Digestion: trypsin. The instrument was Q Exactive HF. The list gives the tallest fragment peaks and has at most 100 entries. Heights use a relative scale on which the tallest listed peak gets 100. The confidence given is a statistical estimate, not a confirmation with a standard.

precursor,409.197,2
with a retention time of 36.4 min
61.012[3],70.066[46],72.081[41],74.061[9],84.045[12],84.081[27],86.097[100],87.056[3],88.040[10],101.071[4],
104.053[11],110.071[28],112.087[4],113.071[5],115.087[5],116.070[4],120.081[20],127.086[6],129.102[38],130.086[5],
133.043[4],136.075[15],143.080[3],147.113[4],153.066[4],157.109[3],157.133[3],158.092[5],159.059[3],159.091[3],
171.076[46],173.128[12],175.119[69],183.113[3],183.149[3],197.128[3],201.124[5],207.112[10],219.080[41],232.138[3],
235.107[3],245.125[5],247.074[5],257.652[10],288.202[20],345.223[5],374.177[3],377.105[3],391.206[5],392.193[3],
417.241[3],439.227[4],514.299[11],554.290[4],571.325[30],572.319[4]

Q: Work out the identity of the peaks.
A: 175.119 y1, 288.202 y2, 417.241 y3, 514.299 y4, 257.652 y4++, 571.325 y5, 247.074 b2, 157.109 y1-H2O, 158.092 y1-NH3, 554.290 y5-NH3, 88.040 a1, 219.080 a2, 70.066 imm P, 84.045 imm E-H2O, 86.097 imm L/I, 104.053 imm M, 112.087 imm R-NH3

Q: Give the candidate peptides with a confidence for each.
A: DMGPELR
How sure: very strong, 98%

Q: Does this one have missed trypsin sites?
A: No missed sites.

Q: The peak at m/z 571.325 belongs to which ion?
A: m/z 571.325 is y5: the last 5 residues (GPELR), charge 1+.